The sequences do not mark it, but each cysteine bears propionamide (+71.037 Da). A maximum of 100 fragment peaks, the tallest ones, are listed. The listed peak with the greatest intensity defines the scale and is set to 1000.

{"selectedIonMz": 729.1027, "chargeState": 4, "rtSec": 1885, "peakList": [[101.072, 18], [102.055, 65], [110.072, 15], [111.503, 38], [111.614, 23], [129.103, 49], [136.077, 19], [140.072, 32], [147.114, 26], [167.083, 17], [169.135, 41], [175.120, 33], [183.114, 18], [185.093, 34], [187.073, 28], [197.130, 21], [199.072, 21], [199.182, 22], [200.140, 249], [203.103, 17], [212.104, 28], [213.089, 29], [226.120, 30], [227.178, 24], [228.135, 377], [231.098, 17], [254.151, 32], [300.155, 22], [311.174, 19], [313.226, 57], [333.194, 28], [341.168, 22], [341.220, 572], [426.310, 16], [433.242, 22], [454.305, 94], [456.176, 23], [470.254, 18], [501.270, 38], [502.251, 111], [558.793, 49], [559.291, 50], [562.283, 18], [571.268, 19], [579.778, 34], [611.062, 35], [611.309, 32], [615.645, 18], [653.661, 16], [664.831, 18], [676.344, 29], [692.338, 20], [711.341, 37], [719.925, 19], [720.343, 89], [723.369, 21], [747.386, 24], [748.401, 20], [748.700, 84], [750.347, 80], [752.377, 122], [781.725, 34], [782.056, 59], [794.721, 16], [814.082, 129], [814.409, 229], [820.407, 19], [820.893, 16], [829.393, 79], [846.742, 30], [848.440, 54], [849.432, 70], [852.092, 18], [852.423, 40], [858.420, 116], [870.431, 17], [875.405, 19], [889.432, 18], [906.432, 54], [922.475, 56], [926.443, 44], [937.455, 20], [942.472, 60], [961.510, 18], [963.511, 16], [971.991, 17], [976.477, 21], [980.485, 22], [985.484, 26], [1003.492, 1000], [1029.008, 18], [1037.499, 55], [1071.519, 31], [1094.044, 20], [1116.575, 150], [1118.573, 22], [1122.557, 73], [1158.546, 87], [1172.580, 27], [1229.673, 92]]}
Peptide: ETENPVGIDDKPDQRYWWMQLHR
Confidence in the match: very strong
Formula: C129H189N37O39S
Theoretical neutral mass: 2912.3664 Da
Precursor mass error: +5.2 ppm
Intensity explained: 19%
Order not shown by the fragments: E1-T2, P12-D13, Q14-W17, W18-H22
Matched peaks: 101.072 is immonium Q | 102.055 is a_1 | 110.072 is immonium H | 136.077 is immonium Y | 175.120 is y_1 | 203.103 is a_2 | 213.089 is b_2-H2O | 231.098 is b_2 | 456.176 is b_4-H2O | 653.661 is y_14^3 | 748.700 is y_17^3 | 752.377 is y_10^2 | 781.725 is y_18^3 | 782.056 is y_18^3 iso1 | 814.082 is y_19^3 | 849.432 is y_12-H2O^2 | 852.092 is y_20^3 | 852.423 is y_20^3 iso1 | 858.420 is y_12^2 | 870.431 is y_6 | 922.475 is y_13^2 | 1037.499 is y_15^2 | 1094.044 is y_16^2 | 1122.557 is y_17^2

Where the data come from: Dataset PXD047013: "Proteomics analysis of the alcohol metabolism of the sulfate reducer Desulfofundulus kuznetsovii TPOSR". Sample origin: Desulfofundulus sp. TPOSR. Sample details: strain: TPOSR (DSM 110707); genome: GCF_011393055.1; material: cells; treatment: lactate (20 mM) as electron donor; time: mid-exponential phase. Proteolysis was carried out with trypsin. Setup: Orbitrap Exploris 480, HCD.